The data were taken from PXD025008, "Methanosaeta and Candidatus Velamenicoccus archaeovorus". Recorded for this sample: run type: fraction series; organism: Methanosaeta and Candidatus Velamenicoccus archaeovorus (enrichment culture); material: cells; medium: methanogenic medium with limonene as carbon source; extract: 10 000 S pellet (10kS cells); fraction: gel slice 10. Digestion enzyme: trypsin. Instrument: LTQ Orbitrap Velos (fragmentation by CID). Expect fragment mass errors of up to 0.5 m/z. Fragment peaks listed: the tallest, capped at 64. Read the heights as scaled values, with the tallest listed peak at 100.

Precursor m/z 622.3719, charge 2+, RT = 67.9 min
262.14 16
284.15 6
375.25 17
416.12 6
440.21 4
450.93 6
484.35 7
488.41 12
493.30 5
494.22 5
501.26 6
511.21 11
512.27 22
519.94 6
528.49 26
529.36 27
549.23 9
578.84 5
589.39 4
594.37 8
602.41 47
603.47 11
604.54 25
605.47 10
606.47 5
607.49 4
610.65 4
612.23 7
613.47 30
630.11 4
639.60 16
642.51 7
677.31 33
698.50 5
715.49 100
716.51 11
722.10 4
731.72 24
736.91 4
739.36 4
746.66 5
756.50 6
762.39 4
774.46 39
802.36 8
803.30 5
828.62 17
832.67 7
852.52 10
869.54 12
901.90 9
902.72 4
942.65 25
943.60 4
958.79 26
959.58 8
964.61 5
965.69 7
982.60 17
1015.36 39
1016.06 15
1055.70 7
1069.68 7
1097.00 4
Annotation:
- 262.14: y(2) +SR
- 375.25: y(3) +I
- 488.41: y(4) +I
- 602.41: y(5) +N
- 715.49: y(6) +L
- 828.62: y(7) +I
- 942.65: y(8) +N
- 1055.70: y(9) +L
- 528.49: y(9)++
- 416.12: b(4)
- 529.36: b(5) +I
- 642.51: b(6) +L
- 756.50: b(7) +N
- 869.54: b(8) +I
- 982.60: b(9) +I
- 1069.68: b(10) +S
- 698.50: y(6)-NH3
- 284.15: b(3)-H2O
- 512.27: b(5)-NH3
- 739.36: b(7)-NH3
- 852.52: b(8)-NH3
- 964.61: b(9)-H2O
- 965.69: b(9)-NH3
- 613.47: precursor-H2O++
- 603.47: y(5) iso1
- 716.51: y(6) iso1
- 943.60: y(8) iso1
Shortlist:
- STLNILNIISR (confidence 0.99)
PTMs: none; Precursor mass error: -0.3 ppm; Matched intensity: 54%; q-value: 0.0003; Observed mass: 1242.729 Da